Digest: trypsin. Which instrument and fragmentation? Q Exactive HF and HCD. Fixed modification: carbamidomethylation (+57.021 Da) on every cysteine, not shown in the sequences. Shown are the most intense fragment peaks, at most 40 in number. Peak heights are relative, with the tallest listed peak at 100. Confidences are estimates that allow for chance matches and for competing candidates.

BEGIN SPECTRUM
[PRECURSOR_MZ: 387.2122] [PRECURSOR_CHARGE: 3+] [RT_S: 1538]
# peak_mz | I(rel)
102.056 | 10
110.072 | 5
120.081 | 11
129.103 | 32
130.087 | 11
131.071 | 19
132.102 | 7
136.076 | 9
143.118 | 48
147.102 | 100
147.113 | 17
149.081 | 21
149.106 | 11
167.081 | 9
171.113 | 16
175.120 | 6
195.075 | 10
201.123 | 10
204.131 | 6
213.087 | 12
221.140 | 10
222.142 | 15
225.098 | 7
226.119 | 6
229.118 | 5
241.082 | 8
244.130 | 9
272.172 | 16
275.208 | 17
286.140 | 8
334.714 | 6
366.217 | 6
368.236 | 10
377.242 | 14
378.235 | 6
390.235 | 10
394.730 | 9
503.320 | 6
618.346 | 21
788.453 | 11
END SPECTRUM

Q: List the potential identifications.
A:
1. EELGLDIDKK (almost certain)

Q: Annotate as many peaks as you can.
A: 129.103: y1-H2O, 618.346: y5, 147.113: y1, 275.208: y2, 130.087: y1-NH3, 788.453: y7, 102.056: a1, 390.235: y3, 394.730: y7++, 241.082: b2-H2O, 286.140: int. GLD, 366.217: y6++, 503.320: y4